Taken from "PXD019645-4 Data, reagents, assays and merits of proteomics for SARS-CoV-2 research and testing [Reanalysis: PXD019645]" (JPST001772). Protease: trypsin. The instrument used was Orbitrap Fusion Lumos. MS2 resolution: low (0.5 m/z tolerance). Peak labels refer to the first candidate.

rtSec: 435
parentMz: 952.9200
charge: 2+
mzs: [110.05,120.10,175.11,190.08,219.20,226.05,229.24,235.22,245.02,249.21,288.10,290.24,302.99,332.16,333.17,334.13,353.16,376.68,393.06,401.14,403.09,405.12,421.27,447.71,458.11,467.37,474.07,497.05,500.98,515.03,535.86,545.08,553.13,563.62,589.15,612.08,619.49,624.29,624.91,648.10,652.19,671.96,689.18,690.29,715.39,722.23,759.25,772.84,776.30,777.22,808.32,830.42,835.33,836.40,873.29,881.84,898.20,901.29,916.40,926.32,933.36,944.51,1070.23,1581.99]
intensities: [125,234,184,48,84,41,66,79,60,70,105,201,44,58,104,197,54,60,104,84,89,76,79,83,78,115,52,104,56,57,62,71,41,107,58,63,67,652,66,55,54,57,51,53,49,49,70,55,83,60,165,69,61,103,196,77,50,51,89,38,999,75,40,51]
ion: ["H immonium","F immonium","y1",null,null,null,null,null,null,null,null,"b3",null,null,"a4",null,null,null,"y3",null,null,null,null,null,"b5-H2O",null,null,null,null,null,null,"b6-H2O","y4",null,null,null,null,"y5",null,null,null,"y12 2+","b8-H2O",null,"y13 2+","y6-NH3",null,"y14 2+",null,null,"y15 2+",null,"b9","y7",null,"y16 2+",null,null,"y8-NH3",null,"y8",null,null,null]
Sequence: AAFADSSGQHPPDAC(cam)AFR (very high)
Error: -0.9 ppm
Bonds covered: 12 of 17
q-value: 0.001
Precursor neutral mass: 1903.825 Da
Residues whose order the peaks leave open: S7-Q9, P12-D13, A16-F17